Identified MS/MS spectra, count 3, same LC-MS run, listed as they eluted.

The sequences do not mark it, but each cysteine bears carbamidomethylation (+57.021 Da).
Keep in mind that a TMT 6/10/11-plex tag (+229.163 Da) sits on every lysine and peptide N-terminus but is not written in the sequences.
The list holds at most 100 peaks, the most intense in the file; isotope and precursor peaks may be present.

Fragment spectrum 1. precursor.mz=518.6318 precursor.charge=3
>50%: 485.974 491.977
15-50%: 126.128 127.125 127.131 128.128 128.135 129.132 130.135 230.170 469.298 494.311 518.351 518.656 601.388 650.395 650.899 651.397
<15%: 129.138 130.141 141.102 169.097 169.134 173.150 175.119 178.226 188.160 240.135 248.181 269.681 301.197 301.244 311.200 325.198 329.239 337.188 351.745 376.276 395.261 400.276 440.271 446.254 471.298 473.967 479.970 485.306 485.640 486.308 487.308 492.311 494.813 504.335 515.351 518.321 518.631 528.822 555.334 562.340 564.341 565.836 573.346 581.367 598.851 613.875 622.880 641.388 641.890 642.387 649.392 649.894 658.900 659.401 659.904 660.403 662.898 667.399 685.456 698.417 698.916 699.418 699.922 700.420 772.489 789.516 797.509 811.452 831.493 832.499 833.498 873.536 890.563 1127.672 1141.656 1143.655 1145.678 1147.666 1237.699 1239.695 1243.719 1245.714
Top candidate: VAS(ph)PTSGLKR
Confidence: confident
Mods: phosphorylation on S3; Elemental formula: C59[13C]8H119N16[15N]2O21P; Monoisotopic mass: 1552.8744 Da; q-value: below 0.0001; Protein match: Insulin receptor substrate 2 (Irs2, P81122); Neutral mass: 1552.874 Da
Fragment assignments:
| m/z | ion |
|---|---|
| 175.119 | y1 |
| 351.745 | y4 2+ |
| 789.516 | y5 |
| 395.261 | y5 2+ |
| 890.563 | y6 |
| 494.311 | y7 2+ |
| 329.239 | b1 |
| 400.276 | b2 |
| 515.351 | y2-NH3 |
| 685.456 | y4-NH3 |
| 772.489 | y5-NH3 |
| 873.536 | y6-NH3 |
| 485.306 | y7-H2O 2+ |
| 528.822 | y8-H3PO4 2+ |
| 1127.672 | y9-H3PO4 |
| 564.341 | y9-H3PO4 2+ |
| 469.298 | b3-H3PO4 |
| 667.399 | b5-H3PO4 |
| 811.452 | b7-H3PO4 |
| 301.244 | a1 |
| 485.974 | p-H3PO4 3+ |
| 518.631 | p 3+ |
| 230.170 | cleaved tag |
| 126.128 | tag reporter |
| 127.125 | tag reporter |
| 127.131 | tag reporter |
| 128.128 | tag reporter |
| 128.135 | tag reporter |
| 129.132 | tag reporter |
| 129.138 | tag reporter |
| 130.135 | tag reporter |
| 130.141 | tag reporter |
| 486.308 | p-H3PO4 3+ isotope |
| 494.813 | y7 2+ isotope |

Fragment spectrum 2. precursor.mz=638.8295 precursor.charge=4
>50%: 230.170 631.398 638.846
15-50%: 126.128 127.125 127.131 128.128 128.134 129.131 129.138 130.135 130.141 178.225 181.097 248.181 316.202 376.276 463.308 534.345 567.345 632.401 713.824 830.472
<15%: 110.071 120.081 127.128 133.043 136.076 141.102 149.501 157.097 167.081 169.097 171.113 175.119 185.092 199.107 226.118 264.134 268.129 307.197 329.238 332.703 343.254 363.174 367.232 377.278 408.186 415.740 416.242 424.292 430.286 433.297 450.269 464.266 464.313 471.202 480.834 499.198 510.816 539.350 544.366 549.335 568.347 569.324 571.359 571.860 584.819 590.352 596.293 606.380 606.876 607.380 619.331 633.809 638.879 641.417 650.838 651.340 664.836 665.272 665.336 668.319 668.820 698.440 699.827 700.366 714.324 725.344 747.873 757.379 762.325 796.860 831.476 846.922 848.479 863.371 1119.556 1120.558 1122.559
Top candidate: LSHPPS(ph)PPSGCPSPTIPASK
Confidence: confident
Mods: phosphorylation on S6; Elemental formula: C104[13C]8H181N26[15N]2O35PS; Monoisotopic mass: 2551.2912 Da; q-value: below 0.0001; Protein match: Putative Polycomb group protein ASXL2 (Asxl2, Q8BZ32); Neutral mass: 2551.289 Da
Fragment assignments:
| m/z | ion |
|---|---|
| 376.276 | y1 |
| 463.308 | y2 |
| 534.345 | y3 |
| 631.398 | y4 |
| 316.202 | y4 2+ |
| 343.254 | b1 |
| 430.286 | b2 |
| 567.345 | b3 |
| 332.703 | b4 2+ |
| 1122.559 | b8 |
| 633.809 | b10 2+ |
| 713.824 | b11 2+ |
| 307.197 | y4-H2O 2+ |
| 549.335 | b3-H2O |
| 830.472 | b6-H3PO4 |
| 415.740 | b6-H3PO4 2+ |
| 464.266 | b7-H3PO4 2+ |
| 596.293 | b9-H2O 2+ |
| 584.819 | b10-H3PO4 2+ |
| 664.836 | b11-H3PO4 2+ |
| 796.860 | b13-H2O 2+ |
| 539.350 | a3 |
| 141.102 | int PA-CO |
| 157.097 | int PS-CO |
| 167.081 | int PS-H2O |
| 169.097 | int PA |
| 171.113 | int PT-CO |
| 181.097 | int PT-H2O |
| 185.092 | int PS |
| 199.107 | int PT |
| 499.198 | int PPSGC |
| 110.071 | immonium H |
| 133.043 | immonium C(cam) |
| 230.170 | cleaved tag |
| 126.128 | tag reporter |
| 127.125 | tag reporter |
| 127.128 | tag reporter |
| 127.131 | tag reporter |
| 128.128 | tag reporter |
| 128.134 | tag reporter |
| 129.131 | tag reporter |
| 129.138 | tag reporter |
| 130.135 | tag reporter |
| 130.141 | tag reporter |
| 377.278 | y1 isotope |
| 416.242 | b6-H3PO4 2+ isotope |
| 464.313 | y2 isotope |
| 568.347 | b3 isotope |
| 632.401 | y4 isotope |
| 665.336 | b11-H3PO4 2+ isotope |
| 714.324 | b11 2+ isotope |
| 831.476 | b6-H3PO4 isotope |

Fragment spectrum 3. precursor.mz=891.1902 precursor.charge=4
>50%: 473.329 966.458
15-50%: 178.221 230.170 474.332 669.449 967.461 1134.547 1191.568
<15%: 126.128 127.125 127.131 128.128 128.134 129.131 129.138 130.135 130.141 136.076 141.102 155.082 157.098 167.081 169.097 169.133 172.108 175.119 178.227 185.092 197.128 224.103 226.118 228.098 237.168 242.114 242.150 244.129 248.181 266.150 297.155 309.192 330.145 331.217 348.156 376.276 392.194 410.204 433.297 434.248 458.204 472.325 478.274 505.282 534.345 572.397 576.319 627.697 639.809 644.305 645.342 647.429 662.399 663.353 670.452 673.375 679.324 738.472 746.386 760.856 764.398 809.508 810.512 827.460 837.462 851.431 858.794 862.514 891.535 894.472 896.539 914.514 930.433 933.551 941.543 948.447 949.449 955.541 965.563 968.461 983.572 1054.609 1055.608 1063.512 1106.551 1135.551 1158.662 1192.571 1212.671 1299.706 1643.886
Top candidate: TSSASTSDPAGPSYAAATLQASSAASSAS(ph)PVPK
Confidence: confident
Mods: phosphorylation on S29; Elemental formula: C142[13C]8H244N37[15N]2O58P; Monoisotopic mass: 3560.7289 Da; Protein match: DNA repair protein XRCC1 (Xrcc1, Q60596); Neutral mass: 3560.732 Da
Fragment assignments:
| m/z | ion |
|---|---|
| 376.276 | y1 |
| 473.329 | y2 |
| 237.168 | y2 2+ |
| 572.397 | y3 |
| 669.449 | y4 |
| 331.217 | b1 |
| 505.282 | b3 |
| 576.319 | b4 |
| 663.353 | b5 |
| 764.398 | b6 |
| 851.431 | b7 |
| 966.458 | b8 |
| 1063.512 | b9 |
| 1134.547 | b10 |
| 1191.568 | b11 |
| 738.472 | y5-H3PO4 |
| 809.508 | y6-H3PO4 |
| 896.539 | y7-H3PO4 |
| 983.572 | y8-H3PO4 |
| 1054.609 | y9-H3PO4 |
| 1212.671 | y11-H3PO4 |
| 1299.706 | y12-H3PO4 |
| 645.342 | b5-H2O |
| 746.386 | b6-H2O |
| 948.447 | b8-H2O |
| 1106.551 | a10 |
| 141.102 | int PA-CO |
| 155.082 | int GP |
| 157.098 | int PS-CO |
| 167.081 | int PS-H2O |
| 169.097 | int PA |
| 169.133 | int PV-CO |
| 185.092 | int PS |
| 197.128 | int PV |
| 224.103 | int GPS-H2O |
| 226.118 | int PAG |
| 242.114 | int GPS |
| 242.150 | int LQ |
| 244.129 | int AAT |
| 330.145 | int PSY-H2O |
| 348.156 | int PSY |
| 410.204 | int PAGPS |
| 136.076 | immonium Y |
| 230.170 | cleaved tag |
| 126.128 | tag reporter |
| 127.125 | tag reporter |
| 127.131 | tag reporter |
| 128.128 | tag reporter |
| 128.134 | tag reporter |
| 129.131 | tag reporter |
| 129.138 | tag reporter |
| 130.135 | tag reporter |
| 130.141 | tag reporter |
| 474.332 | y2 isotope |
| 670.452 | y4 isotope |
| 810.512 | y6-H3PO4 isotope |
| 949.449 | b8-H2O isotope |
| 967.461 | b8 isotope |
| 968.461 | b8 2nd isotope |
| 1055.608 | y9-H3PO4 isotope |
| 1135.551 | b10 isotope |
| 1192.571 | b11 isotope |

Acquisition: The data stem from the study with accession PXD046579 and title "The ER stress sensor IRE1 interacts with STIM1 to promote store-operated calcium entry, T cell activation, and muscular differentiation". The biological material was derived from Mus musculus. The sample: strain: mouse embryonic fibroblasts; material: cells; medium: 25 mM glucose medium; extract: Fe-NTA phosphopeptide enrichment; mixed genotypes: IRE1 knockout and IRE1 knockout with IRE1-HA re-expression. Cleavage enzyme: trypsin. Acquisition: HCD on Orbitrap Fusion Lumos.